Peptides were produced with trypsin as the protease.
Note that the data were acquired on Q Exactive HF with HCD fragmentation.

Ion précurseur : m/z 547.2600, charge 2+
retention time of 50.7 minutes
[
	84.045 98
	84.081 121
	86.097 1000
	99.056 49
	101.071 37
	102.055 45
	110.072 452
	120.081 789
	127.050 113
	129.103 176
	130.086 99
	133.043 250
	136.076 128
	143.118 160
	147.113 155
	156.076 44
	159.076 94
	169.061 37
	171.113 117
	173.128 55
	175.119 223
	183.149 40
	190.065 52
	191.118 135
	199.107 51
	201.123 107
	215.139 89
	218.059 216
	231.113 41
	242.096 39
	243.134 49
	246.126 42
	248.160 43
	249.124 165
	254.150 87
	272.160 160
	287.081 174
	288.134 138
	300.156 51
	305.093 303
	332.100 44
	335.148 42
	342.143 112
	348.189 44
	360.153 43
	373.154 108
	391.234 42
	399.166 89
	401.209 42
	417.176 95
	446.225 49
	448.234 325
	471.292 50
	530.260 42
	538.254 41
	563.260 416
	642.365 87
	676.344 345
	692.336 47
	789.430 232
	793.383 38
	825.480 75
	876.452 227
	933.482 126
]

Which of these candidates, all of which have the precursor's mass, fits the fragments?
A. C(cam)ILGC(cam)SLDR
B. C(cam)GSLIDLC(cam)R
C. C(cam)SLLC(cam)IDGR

Candidate B.

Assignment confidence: secure
Ions assigned: y1+ = 175.12; y2+ = 335.15; y3+ = 448.23; y4+ = 563.26; y5+ = 676.34; y6+ = 789.43; y8+ = 933.48; b2+ = 218.06; b3+ = 305.09; b3-H2O+ = 287.08; a1+ = 133.04; a2+ = 190.07; precursor-H2O++ = 538.25; internal-SL-CO = 173.13; internal-SL = 201.12; imm(L/I) = 86.10